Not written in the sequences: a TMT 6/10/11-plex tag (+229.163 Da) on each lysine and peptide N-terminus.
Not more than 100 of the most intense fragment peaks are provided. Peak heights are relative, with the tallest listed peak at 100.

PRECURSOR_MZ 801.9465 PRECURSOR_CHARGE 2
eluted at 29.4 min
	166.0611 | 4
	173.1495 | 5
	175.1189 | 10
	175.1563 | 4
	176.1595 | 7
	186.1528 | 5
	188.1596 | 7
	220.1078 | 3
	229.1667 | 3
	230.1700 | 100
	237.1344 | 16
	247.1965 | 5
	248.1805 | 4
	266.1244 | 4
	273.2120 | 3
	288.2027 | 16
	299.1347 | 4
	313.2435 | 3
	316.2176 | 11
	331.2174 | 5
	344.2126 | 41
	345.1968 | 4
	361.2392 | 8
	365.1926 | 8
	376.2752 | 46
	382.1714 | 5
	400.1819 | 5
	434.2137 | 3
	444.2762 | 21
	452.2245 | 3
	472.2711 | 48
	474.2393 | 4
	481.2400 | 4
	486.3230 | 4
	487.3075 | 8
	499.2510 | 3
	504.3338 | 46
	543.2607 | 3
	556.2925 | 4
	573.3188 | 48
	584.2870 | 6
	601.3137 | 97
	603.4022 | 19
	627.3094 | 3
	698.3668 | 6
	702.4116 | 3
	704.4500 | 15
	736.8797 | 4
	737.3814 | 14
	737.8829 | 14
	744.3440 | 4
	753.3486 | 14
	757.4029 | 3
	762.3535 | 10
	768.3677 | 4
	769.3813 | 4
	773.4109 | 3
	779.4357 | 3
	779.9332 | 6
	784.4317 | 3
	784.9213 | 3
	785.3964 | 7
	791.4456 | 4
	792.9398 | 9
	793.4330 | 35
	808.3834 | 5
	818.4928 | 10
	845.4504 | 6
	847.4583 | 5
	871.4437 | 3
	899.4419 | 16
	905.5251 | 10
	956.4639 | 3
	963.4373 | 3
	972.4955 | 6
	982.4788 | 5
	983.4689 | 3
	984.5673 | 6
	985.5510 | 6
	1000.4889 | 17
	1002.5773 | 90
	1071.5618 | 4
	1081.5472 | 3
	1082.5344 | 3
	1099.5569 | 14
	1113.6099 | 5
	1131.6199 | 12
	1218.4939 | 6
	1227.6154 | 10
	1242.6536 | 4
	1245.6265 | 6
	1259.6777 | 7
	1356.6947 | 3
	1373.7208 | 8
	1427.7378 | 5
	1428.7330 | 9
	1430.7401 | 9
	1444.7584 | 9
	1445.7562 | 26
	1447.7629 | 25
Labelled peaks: 376.28 y1 +K; 504.33 y2 +Q; 603.40 y3 +V; 704.45 y4 +T; 818.49 y5 +N; 905.53 y6 +S; 1002.58 y7 +P; 1131.62 y8 +E; 1259.68 y9 +Q; 344.21 b1 +N; 472.27 b2 +Q; 601.31 b3 +E; 698.37 b4 +P; 785.40 b5 +S; 899.44 b6 +N; 1000.49 b7 +T; 1099.56 b8 +V; 1227.62 b9 +Q; 486.32 y2-H2O; 487.31 y2-NH3; 984.57 y7-H2O; 985.55 y7-NH3; 1113.61 y8-H2O; 1242.65 y9-NH3; 584.29 b3-NH3; 768.37 b5-NH3; 982.48 b7-H2O; 983.47 b7-NH3; 1081.55 b8-H2O; 1082.53 b8-NH3; 316.22 a1; 444.28 a2; 573.32 a3; 757.40 a5; 871.44 a6; 972.50 a7; 1071.56 a8; 792.94 prec-H2O 2+; 793.43 prec-NH3 2+; 299.13 internal PSN; 400.18 internal PSNT; 499.25 internal PSNTV; 627.31 internal PSNTVQ; 230.17 cleaved tag
Top hit: NQEPSNTVQK
Conf.: confident, 99%
Elemental formula: C62[13C]8H117N17[15N]2O23 | Theoretical neutral mass: 1601.8779 Da | Matched intensity: 69% | Cleavages seen: 9 of 9 | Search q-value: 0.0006 | Taxon: Drosophila melanogaster | Precursor neutral mass: 1601.878 Da | Order not shown by the fragments: none

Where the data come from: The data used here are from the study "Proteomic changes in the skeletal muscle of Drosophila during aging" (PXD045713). Biological source: Drosophila melanogaster. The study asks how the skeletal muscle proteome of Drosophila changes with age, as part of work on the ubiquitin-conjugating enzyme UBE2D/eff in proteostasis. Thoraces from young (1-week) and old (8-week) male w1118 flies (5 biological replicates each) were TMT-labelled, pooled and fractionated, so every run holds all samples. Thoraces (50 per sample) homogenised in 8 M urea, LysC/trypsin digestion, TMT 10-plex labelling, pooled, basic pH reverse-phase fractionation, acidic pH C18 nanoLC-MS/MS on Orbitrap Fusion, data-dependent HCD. The sample: run type: fraction series; strain: w1118; material: thorax (skeletal muscle), male; mixed conditions: age 1 week and 8 weeks; fraction: 7. Cleaved with trypsin. The instrument in this experiment was Orbitrap Fusion; ions were fragmented by HCD.